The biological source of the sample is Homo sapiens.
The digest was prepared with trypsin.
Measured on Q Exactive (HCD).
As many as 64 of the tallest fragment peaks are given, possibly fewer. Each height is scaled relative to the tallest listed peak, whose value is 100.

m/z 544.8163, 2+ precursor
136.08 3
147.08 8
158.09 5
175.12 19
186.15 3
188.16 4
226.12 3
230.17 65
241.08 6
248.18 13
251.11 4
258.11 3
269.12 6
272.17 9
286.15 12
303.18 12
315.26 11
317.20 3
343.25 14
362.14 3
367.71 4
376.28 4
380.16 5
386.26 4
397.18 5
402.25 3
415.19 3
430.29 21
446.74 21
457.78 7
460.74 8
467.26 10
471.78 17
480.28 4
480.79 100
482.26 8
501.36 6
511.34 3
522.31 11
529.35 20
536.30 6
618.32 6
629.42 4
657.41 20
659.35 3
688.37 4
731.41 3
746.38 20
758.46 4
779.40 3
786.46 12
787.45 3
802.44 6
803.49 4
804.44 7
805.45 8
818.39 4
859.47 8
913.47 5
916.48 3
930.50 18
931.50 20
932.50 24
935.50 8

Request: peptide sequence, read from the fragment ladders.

The precursor m/z of 544.8163 at charge 2+ translates to a neutral mass of 1087.618 Da.

Start at 19.018 (water plus a proton) and follow the y series from the C-terminus:
y1 147.08: +128.06 = Q
y2 303.18: +156.10 = R
y(n) 659.35: +356.17 = an unresolved gap
y(n) 746.38: +87.03 = S
From: last y ion; to: whole peptide (MH+); difference: 342.25 = L/I with the terminal +229.16

b ladder (N-terminus first), start = proton (1.007):
b1 343.25: +342.24 = L/I with the terminal +229.16
b2 430.29: +87.04 = S
b3 529.35: +99.06 = V
b4 657.41: +128.06 = Q
b5 786.46: +129.05 = E
Last b -> MH+ - H2O (whole peptide): 284.15 = a mass that would fit Q + R

Result: (tmt)-ISVQERQ, 1087.619 Da (calculated). The mass differences alone cannot distinguish L from I.

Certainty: 95%
Labelled peaks: 230.17 -> intact tag | 430.29 -> b2 | 657.41 -> b4 | 746.38 -> y6 | 529.35 -> b3 | 471.78 -> b6 2+ | 343.25 -> b1 | 303.18 -> y2 | 286.15 -> y2-NH3 | 786.46 -> b5 | 315.26 -> a1 | 147.08 -> y1 | 501.36 -> a3 | 536.30 -> precursor-NH3 2+ | 758.46 -> a5 | 629.42 -> a4 | 659.35 -> y5 | 511.34 -> b3-H2O | 415.19 -> y3-NH3